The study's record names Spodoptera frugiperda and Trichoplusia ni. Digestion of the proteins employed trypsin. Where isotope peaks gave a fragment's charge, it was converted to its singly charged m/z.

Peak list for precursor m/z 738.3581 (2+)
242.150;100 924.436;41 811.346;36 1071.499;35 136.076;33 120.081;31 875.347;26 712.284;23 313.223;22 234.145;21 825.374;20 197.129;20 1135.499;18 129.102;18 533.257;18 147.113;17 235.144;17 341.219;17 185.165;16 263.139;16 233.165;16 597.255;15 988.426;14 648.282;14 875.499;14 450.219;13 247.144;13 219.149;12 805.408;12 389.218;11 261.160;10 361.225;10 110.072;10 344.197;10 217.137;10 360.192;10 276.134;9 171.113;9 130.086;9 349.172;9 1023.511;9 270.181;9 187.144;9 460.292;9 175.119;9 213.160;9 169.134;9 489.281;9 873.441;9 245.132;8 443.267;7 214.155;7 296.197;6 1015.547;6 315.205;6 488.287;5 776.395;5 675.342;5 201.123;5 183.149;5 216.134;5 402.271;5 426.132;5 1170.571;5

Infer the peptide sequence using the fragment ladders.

Precursor: m/z 738.3581; charge: 2+; neutral mass: 1474.702 Da.

y series | from C-terminus | start H2O + H+ (19.018):
y1 147.113: +128.095 = K
y2 234.145: +87.032 = S
y3 349.172: +115.027 = D
y4 450.219: +101.047 = T
y5 597.255: +147.036 = M(+15.99)
y6 712.284: +115.029 = D
y7 875.347: +163.063 = Y
y8 988.426: +113.079 = L/I
y9 1135.499: +147.073 = F
How far from the last y ion to MH+? 340.21 = a gap of unknown composition

b ions read from the N-terminal end; the starting point is a proton (1.007):
b(n) 242.150: +241.143 = a gap consistent with L/I + Q
b(n) 341.219: +99.069 = V
b(n) 488.287: +147.068 = F

Reading, N- to C-terminus: (241.143 Da)VFLYDM[Oxidation]TDSK (unresolved stretches are given as masses). I and L are not distinguished.

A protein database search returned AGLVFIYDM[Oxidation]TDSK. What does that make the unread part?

Gap 241.143 -> AGL (241.143)
The whole peptide comes to 1474.701 Da, against 1474.702 measured.

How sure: firm
Peak labels: 147.113 is y1, 234.145 is y2, 349.172 is y3, 450.219 is y4, 597.255 is y5, 712.284 is y6, 875.347 is y7, 988.426 is y8, 1135.499 is y9, 242.150 is b3, 341.219 is b4, 488.287 is b5, 129.102 is y1-H2O, 130.086 is y1-NH3, 216.134 is y2-H2O, 533.257 is y5-CH4SO, 648.282 is y6-CH4SO, 811.346 is y7-CH4SO, 924.436 is y8-CH4SO, 1071.499 is y9-CH4SO, 1170.571 is y10-CH4SO, 214.155 is a3, 313.223 is a4, 460.292 is a5, 270.181 is GLV internal, 426.132 is YDM[Oxidation] internal, 120.081 is imm F, 136.076 is imm Y